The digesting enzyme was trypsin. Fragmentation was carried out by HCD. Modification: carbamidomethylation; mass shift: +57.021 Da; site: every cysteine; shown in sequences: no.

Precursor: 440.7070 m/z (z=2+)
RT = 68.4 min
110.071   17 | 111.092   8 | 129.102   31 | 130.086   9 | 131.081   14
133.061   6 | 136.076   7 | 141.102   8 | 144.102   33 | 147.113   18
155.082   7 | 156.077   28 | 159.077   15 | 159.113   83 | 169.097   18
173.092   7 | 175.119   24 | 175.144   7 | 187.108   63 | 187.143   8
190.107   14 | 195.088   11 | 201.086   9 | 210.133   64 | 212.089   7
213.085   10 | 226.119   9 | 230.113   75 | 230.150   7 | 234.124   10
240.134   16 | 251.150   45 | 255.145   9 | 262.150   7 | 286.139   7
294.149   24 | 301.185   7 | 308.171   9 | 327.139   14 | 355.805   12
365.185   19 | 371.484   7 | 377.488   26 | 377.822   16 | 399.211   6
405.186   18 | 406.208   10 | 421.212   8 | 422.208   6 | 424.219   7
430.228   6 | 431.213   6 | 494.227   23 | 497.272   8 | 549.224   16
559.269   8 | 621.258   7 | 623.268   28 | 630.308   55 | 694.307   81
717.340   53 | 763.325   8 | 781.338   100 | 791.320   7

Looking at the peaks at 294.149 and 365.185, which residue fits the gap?
Here the gap is 71.036, a match for alanine (A) with its residue mass of 71.037.

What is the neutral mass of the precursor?
The m/z less the proton mass (1.00728), all multiplied by 2, is 879.399 Da.

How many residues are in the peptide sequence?
It has 8 residues.

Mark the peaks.
y1 +K 147.113 | y2 +M(+15.99) 294.149 | y3 +A 365.185 | y4 +E 494.227 | y5 +E 623.268 | y6 +A 694.307 | y7 +S 781.338 | b2 +VS 187.108 | y1-H2O 129.102 | y1-NH3 130.086 | y3-CH4SO 301.185 | y4-CH4SO 430.228 | y5-CH4SO 559.269 | y6-CH4SO 630.308 | y7-CH4SO 717.340 | y7-H2O 763.325 | b2-H2O 169.097 | b3-H2O 240.134 | a2 159.113 | a3 230.150

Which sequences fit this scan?
VSAEEAM(+15.99)K, probability 0.99

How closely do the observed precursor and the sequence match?
Calc. m/z 440.7077, error -1.5 ppm.

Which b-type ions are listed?
b2.

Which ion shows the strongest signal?
The peak at m/z 781.338 belongs to y7, i.e. the last 7 residues (SAEEAMK), charge 1+.